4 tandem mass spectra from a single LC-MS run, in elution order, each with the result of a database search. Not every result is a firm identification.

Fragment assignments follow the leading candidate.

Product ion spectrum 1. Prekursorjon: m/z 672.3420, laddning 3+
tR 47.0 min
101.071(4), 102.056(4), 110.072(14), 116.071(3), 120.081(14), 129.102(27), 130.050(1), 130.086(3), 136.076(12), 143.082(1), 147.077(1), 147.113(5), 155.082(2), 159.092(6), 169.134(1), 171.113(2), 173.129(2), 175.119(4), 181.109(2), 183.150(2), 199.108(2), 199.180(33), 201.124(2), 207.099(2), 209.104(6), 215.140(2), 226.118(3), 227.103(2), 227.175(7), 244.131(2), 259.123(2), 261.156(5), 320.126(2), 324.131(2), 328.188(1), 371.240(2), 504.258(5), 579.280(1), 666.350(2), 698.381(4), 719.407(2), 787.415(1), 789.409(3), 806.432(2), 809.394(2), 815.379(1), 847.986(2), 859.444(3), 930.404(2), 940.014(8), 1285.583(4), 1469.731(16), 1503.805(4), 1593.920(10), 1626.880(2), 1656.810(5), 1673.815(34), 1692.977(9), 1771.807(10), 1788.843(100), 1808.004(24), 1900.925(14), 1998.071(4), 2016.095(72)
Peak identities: 147.113 = y1 +K | 261.156 = y2 +N | 504.258 = y4 +GW | 859.444 = y7 +NLQ | 1469.731 = y12 | 1673.815 = y14 +GF | 1788.843 = y15 +D | 227.175 = b2 +LI | 129.102 = y1-H2O | 130.086 = y1-NH3 | 244.131 = y2-NH3 | 1771.807 = y15-NH3 | 199.180 = a2 | 320.126 = internal-DGF | 101.071 = immonium Q | 120.081 = immonium F | 159.092 = immonium W
Best match: LIDGFPRNQDNLQGWNK (high, 90%)
Modified residues: none | Monoisotopic mass: 2014.0021 Da | Mass error: +1.0 ppm | Matched intensity: 52% | Protein: UMP-CMP kinase (Cmpk1, Q9DBP5) | Taxon: Mus musculus | Specificity: one end was not made by the enzyme

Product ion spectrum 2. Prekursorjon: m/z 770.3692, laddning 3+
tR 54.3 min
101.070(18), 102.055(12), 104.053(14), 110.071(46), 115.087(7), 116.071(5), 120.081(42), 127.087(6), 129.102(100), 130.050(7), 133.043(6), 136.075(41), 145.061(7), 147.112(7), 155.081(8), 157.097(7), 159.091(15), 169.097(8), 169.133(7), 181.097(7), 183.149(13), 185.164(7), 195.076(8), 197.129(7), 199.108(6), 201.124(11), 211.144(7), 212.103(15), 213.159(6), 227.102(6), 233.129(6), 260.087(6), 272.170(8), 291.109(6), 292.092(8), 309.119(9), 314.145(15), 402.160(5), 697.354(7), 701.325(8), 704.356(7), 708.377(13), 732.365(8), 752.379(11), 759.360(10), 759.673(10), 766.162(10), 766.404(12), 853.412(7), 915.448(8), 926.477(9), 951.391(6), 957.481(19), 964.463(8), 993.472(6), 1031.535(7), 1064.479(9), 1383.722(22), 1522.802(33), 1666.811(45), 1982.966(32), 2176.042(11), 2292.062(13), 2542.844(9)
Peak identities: 314.145 = y3 +HAS | 701.325 = y7 | 951.391 = y9 +CF | 1064.479 = y10 +L | 1666.811 = y15 | 915.448 = y16++ +Y | 212.103 = b2 +NP | 195.076 = b2-NH3 | 309.119 = b3-NH3 | 101.070 = immonium Q | 110.071 = immonium H | 120.081 = immonium F | 136.075 = immonium Y
Best match: NPNGPYPYTLKLCFSTAQHAS (high, 90%)
Modified residues: none | Monoisotopic mass: 2308.0947 Da | Mass error: -3.8 ppm | Matched intensity: 31% | Protein: Heterogeneous nuclear ribonucleoprotein L (Hnrnpl, Q8R081) | Taxon: Mus musculus

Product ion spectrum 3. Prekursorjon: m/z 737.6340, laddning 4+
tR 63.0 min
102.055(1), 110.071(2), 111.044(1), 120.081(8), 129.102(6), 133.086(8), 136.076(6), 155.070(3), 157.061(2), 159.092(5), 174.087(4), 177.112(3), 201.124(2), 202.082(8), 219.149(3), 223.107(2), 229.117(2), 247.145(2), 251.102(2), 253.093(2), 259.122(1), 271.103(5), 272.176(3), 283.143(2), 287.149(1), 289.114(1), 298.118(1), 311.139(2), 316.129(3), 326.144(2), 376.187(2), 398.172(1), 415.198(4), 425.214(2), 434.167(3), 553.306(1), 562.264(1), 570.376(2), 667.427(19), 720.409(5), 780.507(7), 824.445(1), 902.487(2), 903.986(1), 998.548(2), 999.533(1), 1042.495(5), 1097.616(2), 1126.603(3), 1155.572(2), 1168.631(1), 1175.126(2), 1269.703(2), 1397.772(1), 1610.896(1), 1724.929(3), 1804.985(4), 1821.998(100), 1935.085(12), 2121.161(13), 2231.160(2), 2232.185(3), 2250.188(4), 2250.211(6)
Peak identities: 570.376 = y5 | 667.427 = y6 +P | 780.507 = y7 +I | 998.548 = y9 +CD | 1097.616 = y10 +V | 1168.631 = y11 +A | 1269.703 = y12 +T | 1397.772 = y13 +K | 1610.896 = y15 +NV | 1724.929 = y16 +N | 1821.998 = y17 +P | 1935.085 = y18 +I | 2121.161 = y19 +W | 2250.211 = y20 +E | 1175.126 = y21++ +V | 202.082 = b2 +NS | 289.114 = b3 +S | 129.102 = y1-H2O | 1804.985 = y17-NH3 | 902.487 = y17-H2O++ | 2232.185 = y20-H2O | 271.103 = b3-H2O | 434.167 = b4-H2O | 174.087 = a2 | 201.124 = internal-VE-CO | 219.149 = internal-FV-CO | 223.107 = internal-SY-CO | 229.117 = internal-VE | 247.145 = internal-FV | 251.102 = internal-SY | 283.143 = internal-YF-CO | 298.118 = internal-EW-H2O | 311.139 = internal-YF | 316.129 = internal-EW | 326.144 = internal-PNN | 376.187 = internal-FVE | 398.172 = internal-SYF | 415.198 = internal-VEW | 425.214 = internal-PNNV | 553.306 = internal-PNNVK | 562.264 = internal-FVEW | 102.055 = immonium E | 120.081 = immonium F | 136.076 = immonium Y | 159.092 = immonium W
Best match: NSSYFVEWIPNNVKTAVCDIPPRGLK (very high, 99%)
Modified residues: none | Monoisotopic mass: 2946.5062 Da | Mass error: +0.2 ppm | Matched intensity: 84%

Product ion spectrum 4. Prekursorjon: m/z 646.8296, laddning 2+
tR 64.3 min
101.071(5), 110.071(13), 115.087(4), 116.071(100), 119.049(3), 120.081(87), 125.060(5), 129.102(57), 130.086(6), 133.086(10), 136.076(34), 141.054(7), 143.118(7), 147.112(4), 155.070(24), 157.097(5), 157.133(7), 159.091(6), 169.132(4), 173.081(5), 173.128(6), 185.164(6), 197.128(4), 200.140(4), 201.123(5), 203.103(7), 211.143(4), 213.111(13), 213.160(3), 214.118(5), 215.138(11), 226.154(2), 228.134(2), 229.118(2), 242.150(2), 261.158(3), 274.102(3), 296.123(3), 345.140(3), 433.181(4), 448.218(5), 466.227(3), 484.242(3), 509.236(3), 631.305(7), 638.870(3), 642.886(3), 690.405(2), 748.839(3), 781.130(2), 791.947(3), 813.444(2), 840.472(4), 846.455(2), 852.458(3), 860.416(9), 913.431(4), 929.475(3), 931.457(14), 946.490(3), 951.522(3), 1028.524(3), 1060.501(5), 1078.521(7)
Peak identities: 116.071 = y1 +P | 215.138 = y2 +V | 448.218 = b4 | 860.416 = b8 | 931.457 = b9 +A | 1078.521 = b10 +F | 197.128 = y2-H2O | 913.431 = b9-H2O | 1060.501 = b10-H2O | 143.118 = a2 | 173.128 = internal-TV-CO | 201.123 = internal-TV | 484.242 = internal-PDTVA | 631.305 = internal-PDTVAF | 120.081 = immonium F | 136.076 = immonium Y
Best match: IGYNPDTVAFVP (moderate, 75%); anything else (very low, 25%)

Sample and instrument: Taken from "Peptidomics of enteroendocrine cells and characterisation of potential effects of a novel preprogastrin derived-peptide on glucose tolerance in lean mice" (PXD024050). Organism: Mus musculus. Proteolytic enzyme: trypsin. Recorded on Q Exactive.